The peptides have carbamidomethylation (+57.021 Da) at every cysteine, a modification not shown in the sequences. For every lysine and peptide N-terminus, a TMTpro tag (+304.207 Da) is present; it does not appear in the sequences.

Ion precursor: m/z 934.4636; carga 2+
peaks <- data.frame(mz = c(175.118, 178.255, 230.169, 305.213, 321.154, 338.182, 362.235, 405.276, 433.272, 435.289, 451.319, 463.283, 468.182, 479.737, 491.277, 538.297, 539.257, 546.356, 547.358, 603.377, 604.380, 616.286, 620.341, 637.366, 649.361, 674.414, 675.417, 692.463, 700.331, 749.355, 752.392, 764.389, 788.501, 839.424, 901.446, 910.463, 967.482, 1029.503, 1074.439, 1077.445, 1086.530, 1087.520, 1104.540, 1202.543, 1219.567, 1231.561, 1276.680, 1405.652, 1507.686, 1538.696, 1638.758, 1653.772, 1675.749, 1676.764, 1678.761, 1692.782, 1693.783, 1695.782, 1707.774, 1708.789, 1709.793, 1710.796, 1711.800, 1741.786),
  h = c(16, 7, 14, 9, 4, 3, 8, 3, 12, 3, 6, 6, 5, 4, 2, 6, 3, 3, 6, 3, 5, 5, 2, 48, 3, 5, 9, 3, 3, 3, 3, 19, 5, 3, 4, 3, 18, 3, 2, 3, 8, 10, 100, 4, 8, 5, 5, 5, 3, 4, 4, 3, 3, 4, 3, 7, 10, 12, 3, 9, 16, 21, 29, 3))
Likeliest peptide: GTWDHGASDVSLYR
Confidence: 99%
Modifications: only the fixed ones | Monoisotopic mass: 1866.9185 Da | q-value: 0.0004 | Source protein: Collagen alpha-1(XII) chain (COL12A1, Q99715) | Location: 1673-1686 | Taxon: Homo sapiens | Precursor neutral mass: 1866.913 Da | Residues whose order the peaks leave open: S11-L12
Labelled peaks: y1 (175.12), whole tag (305.21), y2-NH3 (321.15), y2 (338.18), b1 (362.24), a2 (435.29), b2 (463.28), y4 (538.30), b9²⁺ (616.29), y5-NH3 (620.34), y5 (637.37), b3 (649.36), b11-H2O²⁺ (700.33), y6 (752.39), b4 (764.39), y7 (839.42), b5 (901.45), y8 (910.46), y9 (967.48), b7 (1029.50), y10-H2O (1086.53), y10-NH3 (1087.52), y10 (1104.54), y11-NH3 (1202.54), y11 (1219.57), b9 (1231.56), y12 (1405.65)

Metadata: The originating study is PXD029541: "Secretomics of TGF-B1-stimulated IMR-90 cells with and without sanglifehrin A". Species of origin: Homo sapiens. Protein digestion was performed with trypsin.